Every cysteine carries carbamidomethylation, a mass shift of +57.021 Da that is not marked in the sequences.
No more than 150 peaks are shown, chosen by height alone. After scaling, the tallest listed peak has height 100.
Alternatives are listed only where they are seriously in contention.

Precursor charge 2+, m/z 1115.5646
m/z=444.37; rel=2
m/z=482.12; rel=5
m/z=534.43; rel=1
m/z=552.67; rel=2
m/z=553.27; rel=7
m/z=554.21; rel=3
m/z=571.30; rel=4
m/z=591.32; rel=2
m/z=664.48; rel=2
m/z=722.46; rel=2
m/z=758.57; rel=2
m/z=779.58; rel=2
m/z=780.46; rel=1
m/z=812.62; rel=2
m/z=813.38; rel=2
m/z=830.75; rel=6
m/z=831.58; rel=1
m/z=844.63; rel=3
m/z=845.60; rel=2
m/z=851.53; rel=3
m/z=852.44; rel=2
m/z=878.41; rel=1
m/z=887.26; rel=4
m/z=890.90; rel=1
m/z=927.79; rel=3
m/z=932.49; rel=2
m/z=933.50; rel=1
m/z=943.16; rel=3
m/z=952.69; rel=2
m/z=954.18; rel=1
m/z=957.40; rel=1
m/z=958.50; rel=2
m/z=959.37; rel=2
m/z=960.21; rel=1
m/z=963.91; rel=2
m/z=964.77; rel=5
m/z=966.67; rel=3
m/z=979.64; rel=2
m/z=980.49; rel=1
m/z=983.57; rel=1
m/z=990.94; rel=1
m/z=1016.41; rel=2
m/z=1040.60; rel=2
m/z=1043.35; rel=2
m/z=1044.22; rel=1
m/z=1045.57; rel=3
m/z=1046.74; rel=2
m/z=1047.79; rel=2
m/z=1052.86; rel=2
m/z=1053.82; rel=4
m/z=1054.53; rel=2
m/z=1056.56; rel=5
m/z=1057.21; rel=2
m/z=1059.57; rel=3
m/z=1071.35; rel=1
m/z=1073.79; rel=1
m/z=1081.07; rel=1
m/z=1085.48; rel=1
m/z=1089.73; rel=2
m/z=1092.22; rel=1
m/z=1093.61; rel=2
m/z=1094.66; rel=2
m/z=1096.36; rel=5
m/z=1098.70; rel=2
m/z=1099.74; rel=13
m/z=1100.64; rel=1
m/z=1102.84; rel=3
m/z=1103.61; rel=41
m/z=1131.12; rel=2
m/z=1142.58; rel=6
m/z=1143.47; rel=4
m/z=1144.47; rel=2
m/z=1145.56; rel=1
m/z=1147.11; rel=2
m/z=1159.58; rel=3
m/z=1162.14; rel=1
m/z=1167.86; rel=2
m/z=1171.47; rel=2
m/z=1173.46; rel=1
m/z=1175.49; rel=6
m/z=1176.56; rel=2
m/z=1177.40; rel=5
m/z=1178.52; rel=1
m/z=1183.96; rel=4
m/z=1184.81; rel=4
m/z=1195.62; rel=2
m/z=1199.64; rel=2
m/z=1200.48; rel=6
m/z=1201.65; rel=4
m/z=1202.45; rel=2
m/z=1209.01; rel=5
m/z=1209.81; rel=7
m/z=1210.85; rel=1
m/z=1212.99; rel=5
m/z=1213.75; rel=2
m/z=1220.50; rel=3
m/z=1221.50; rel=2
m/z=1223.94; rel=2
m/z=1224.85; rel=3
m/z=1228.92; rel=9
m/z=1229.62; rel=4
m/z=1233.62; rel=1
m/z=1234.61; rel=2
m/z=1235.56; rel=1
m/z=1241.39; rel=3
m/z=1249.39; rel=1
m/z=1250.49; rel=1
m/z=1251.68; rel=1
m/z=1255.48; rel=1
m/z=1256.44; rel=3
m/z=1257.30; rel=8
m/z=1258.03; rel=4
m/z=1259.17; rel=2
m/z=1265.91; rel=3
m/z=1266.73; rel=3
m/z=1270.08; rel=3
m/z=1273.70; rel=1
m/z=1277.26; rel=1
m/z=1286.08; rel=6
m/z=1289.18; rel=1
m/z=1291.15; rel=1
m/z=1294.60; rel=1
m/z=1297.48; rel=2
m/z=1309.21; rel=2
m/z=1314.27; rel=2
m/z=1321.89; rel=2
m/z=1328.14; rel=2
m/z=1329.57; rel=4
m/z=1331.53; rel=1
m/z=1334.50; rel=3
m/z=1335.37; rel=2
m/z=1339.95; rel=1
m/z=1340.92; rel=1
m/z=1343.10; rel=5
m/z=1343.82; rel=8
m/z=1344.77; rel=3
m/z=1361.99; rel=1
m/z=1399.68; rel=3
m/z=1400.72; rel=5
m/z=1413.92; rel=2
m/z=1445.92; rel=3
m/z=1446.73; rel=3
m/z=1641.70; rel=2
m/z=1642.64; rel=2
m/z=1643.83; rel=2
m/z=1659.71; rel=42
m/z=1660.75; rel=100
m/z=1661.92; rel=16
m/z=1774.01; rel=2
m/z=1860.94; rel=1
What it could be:
- VAEASIPYGSLYQEMFGLVR | 90%
Elemental formula: C102H156N24O30S; Monoisotopic mass: 2229.1140 Da; Intensity explained: 14%; Cleavages seen: 8 of 19; Measured neutral mass: 2229.115 Da
Peak labels: [(444.37, "y4"), (553.27, "b6-H2O"), (554.21, "b6-H2O isotope"), (571.30, "b6"), (591.32, "y5"), (722.46, "y6"), (851.53, "y7"), (852.44, "y7 isotope"), (979.64, "y8"), (980.49, "y8 isotope"), (1142.58, "y9"), (1143.47, "y9 isotope"), (1399.68, "y12"), (1659.71, "y14")]

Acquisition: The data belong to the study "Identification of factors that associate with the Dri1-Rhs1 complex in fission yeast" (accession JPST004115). Material from Schizosaccharomyces pombe was analysed. Experimental condition: treatment: mock pull-down. Proteins were proteolysed with trypsin. Mass spectrometer: LTQ Orbitrap. The fragment scans are low resolution (about ±0.5 m/z).